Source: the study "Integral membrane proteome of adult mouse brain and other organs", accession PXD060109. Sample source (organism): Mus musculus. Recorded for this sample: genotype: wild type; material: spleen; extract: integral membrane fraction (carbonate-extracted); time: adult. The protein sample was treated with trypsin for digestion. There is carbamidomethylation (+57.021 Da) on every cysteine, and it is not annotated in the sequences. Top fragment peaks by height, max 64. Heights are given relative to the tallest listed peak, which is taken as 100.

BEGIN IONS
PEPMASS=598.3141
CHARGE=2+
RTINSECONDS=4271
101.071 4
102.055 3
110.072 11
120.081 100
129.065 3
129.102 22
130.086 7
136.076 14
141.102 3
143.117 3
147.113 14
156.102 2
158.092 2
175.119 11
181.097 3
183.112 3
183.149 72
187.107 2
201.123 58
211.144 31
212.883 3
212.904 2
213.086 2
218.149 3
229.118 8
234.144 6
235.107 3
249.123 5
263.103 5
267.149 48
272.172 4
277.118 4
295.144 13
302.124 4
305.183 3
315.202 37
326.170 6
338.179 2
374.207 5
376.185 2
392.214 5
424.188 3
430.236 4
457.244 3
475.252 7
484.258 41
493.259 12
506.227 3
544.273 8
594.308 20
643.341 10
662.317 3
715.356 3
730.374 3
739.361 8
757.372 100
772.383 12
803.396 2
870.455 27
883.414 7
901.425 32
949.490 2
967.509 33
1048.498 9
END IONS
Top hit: DLPIYTTSASK
Confidence in the match: almost certain, 99%
Molecular formula: C53H86N12O19; Share of listed intensity explained: 56%; Backbone bonds with an ion: 9 of 10; Species: Mus musculus; Neutral mass: 1194.614 Da
Fragment annotation: 129.102 y(1)-H2O, 130.086 y(1)-NH3, 136.076 immonium Y, 147.113 y(1), 183.149 int. LP-CO, 201.123 a(2), 211.144 int. LP, 229.118 b(2), 234.144 y(2), 305.183 y(3), 326.170 b(3), 374.207 y(4)-H2O, 392.214 y(4), 475.252 y(5)-H2O, 484.258 y(9)^2+, 493.259 y(5), 594.308 y(6), 739.361 y(7)-H2O, 757.372 y(7), 870.455 y(8), 949.490 y(9)-H2O, 967.509 y(9)